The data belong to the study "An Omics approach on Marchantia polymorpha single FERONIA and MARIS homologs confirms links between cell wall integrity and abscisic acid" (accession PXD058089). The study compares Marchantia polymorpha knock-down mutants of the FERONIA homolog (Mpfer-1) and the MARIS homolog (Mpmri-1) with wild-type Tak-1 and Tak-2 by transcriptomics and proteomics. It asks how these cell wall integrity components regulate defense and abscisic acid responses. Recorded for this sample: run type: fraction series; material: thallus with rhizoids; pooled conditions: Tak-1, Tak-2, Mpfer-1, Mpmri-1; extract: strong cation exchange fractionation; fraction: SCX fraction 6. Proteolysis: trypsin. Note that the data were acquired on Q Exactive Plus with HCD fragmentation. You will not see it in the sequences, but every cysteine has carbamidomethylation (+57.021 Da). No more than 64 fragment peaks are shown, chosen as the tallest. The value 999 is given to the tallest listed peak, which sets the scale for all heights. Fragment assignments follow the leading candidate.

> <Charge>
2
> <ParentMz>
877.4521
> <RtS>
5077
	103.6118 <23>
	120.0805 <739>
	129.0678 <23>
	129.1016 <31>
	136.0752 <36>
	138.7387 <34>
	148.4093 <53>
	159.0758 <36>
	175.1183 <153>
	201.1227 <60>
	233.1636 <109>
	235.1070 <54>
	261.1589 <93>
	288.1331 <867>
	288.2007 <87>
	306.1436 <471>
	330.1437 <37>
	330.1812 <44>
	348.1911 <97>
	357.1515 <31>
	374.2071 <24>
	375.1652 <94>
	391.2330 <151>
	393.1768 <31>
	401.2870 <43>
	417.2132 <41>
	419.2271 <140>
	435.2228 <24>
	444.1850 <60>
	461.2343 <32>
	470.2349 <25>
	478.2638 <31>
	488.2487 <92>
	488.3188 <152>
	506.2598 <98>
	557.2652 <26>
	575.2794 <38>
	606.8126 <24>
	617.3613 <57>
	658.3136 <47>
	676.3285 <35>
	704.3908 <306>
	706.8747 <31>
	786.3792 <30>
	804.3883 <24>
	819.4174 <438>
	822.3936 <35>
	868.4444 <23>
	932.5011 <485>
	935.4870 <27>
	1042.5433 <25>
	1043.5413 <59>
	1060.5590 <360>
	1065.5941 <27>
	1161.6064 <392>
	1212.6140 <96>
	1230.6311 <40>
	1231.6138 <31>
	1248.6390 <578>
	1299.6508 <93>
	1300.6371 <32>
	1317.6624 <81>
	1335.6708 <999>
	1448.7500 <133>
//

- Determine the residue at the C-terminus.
  Residue: arginine (R).

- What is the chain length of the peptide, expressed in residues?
  16 residues.

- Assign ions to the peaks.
  175.1183 = y1+ +R | 288.2007 = y2+ +L | 401.2870 = y3+ +L | 488.3188 = y4+ +S | 617.3613 = y5+ +E | 704.3908 = y6+ +S | 819.4174 = y7+ +D | 932.5011 = y8+ +L | 1060.5590 = y9+ +Q | 1161.6064 = y10+ +T | 1248.6390 = y11+ +S | 1335.6708 = y12+ +S | 1448.7500 = y13+ +L | 159.0758 = b2+ +AS | 306.1436 = b3+ +F | 419.2271 = b4+ +L | 506.2598 = b5+ +S | 822.3936 = b8+ +STQ | 935.4870 = b9+ +L | 1042.5433 = y9-H2O+ | 1043.5413 = y9-NH3+ | 1230.6311 = y11-H2O+ | 1231.6138 = y11-NH3+ | 1317.6624 = y12-H2O+ | 288.1331 = b3-H2O+ | 488.2487 = b5-H2O+ | 575.2794 = b6-H2O+ | 676.3285 = b7-H2O+ | 804.3883 = b8-H2O+ | 391.2330 = a4+ | 478.2638 = a5+ | 868.4444 = precursor-H2O++ | 201.1227 = int(LS) | 233.1636 = int(FL-CO) | 235.1070 = int(SF) | 261.1589 = int(FL) | 330.1812 = int(SFL-H2O) | 348.1911 = int(SFL) | 435.2228 = int(SFLS) | 120.0805 = imm F

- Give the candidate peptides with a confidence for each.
  ASFLSSTQLDSESLLR
Assignment confidence: confident

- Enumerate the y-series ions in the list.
  y1, y2, y3, y4, y5, y6, y7, y8, y9, y10, y11, y12 and y13.

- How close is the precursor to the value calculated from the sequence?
  Compared with the calculated m/z (877.4520), the error amounts to +0.1 ppm.

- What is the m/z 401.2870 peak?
  Peak at m/z 401.2870, assigned y3+: the last 3 residues (LLR), charge 1+.